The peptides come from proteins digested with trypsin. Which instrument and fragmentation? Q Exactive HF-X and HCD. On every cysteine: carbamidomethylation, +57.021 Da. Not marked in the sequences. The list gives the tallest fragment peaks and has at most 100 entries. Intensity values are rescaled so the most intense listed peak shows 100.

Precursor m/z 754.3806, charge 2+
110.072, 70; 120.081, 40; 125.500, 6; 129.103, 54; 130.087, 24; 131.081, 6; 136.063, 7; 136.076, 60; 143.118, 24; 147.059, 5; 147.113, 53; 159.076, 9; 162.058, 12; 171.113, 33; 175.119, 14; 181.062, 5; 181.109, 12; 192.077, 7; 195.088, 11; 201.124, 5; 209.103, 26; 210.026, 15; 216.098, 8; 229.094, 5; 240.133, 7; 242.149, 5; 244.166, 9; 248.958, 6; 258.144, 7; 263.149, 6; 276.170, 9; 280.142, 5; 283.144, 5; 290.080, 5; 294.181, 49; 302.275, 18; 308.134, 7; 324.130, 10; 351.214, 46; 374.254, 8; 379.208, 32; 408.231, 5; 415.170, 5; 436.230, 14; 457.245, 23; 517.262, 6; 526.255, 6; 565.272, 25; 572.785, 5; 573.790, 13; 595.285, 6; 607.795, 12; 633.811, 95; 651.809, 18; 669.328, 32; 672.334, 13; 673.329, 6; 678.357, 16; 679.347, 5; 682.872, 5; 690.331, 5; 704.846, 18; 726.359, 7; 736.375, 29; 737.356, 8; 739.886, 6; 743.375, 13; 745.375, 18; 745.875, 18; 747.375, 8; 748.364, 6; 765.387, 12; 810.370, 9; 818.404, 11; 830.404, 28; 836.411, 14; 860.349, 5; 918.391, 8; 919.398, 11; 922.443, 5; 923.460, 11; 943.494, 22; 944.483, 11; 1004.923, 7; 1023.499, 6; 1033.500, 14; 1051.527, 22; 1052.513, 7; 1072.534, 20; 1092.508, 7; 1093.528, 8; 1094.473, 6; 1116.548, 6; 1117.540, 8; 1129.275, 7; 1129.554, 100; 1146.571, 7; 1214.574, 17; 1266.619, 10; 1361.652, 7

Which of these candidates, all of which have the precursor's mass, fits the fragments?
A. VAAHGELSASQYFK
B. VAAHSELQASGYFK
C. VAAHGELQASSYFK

The answer is A, VAAHGELSASQYFK.

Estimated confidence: very strong
Peak assignments: 110.07 -> immonium H | 120.08 -> immonium F | 129.10 -> y1-H2O | 130.09 -> y1-NH3 | 131.08 -> int. SA-CO | 136.08 -> immonium Y | 143.12 -> a2 | 147.11 -> y1 | 159.08 -> int. SA | 171.11 -> b2 | 181.11 -> int. AH-CO | 195.09 -> int. HG | 201.12 -> int. LS | 209.10 -> int. AH | 216.10 -> int. SQ | 242.15 -> b3 | 276.17 -> y2-H2O | 280.14 -> int. AAH | 294.18 -> y2 | 324.13 -> int. HGE | 351.21 -> a4 | 379.21 -> b4 | 436.23 -> b5 | 457.25 -> y3 | 517.26 -> b11-H2O++ | 565.27 -> b6 | 607.80 -> b12++ | 633.81 -> y11++ | 669.33 -> y12++ | 672.33 -> y5 | 678.36 -> b7 | 704.85 -> y13++ | 743.38 -> y6 | 745.38 -> prec-H2O++ | 745.88 -> prec-NH3++ | 747.38 -> b8-H2O | 765.39 -> b8 | 830.40 -> y7 | 923.46 -> b10 | 943.49 -> y8 | 1033.50 -> b11-H2O | 1051.53 -> b11 | 1072.53 -> y9 | 1129.55 -> y10 | 1214.57 -> b12 | 1266.62 -> y11 | 1361.65 -> b13